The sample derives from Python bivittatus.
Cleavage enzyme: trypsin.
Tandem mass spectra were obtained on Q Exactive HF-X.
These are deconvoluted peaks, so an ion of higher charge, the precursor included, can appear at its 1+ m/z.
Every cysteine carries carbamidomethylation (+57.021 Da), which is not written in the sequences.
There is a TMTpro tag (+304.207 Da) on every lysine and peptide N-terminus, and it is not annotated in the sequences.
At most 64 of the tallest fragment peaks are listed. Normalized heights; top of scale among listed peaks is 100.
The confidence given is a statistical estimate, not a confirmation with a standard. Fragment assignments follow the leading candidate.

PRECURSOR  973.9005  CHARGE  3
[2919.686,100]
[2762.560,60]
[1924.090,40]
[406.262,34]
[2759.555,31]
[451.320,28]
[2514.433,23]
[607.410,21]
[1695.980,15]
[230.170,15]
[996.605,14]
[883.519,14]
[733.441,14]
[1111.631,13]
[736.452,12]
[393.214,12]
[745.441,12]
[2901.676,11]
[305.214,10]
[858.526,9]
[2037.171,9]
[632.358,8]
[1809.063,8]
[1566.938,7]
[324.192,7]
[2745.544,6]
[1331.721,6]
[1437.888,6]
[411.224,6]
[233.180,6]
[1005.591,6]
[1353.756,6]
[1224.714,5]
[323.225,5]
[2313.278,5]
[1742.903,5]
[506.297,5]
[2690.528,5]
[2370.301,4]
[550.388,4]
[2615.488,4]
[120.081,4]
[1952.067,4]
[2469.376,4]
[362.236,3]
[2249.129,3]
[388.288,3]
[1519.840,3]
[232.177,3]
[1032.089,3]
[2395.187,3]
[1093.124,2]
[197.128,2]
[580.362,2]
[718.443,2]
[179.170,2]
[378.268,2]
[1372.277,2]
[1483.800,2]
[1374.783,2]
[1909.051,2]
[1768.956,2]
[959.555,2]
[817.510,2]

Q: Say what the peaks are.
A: 120.081 [imm(F)]; 305.214 [intact tag]; 378.268 [a1]; 406.262 [b1]; 451.320 [y1]; 550.388 [y2]; 607.410 [y3]; 632.358 [b3]; 718.443 [y4-H2O]; 736.452 [y4]; 745.441 [b4]; 858.526 [b5]; 883.519 [y5]; 996.605 [y6]; 1005.591 [b6]; 1111.631 [y7]; 1224.714 [y8]; 1353.756 [y9]; 1437.888 [b7]; 1566.938 [b8]; 1695.980 [b9]; 1809.063 [b10]; 1924.090 [b11]; 2037.171 [b12]; 2313.278 [b14]; 2370.301 [b15]; 2469.376 [b16]; 2514.433 [y16]; 2919.686 [parent]

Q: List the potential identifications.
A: TPELIFKEEIDIFEGVK [confident]

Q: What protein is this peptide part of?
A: succinate--CoA ligase (GDP-forming) (SUCLG2, A0A9F2W941), residues 185 to 201.

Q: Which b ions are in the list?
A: b1, b3, b4, b5, b6, b7, b8, b9, b10, b11, b12, b14, b15 and b16.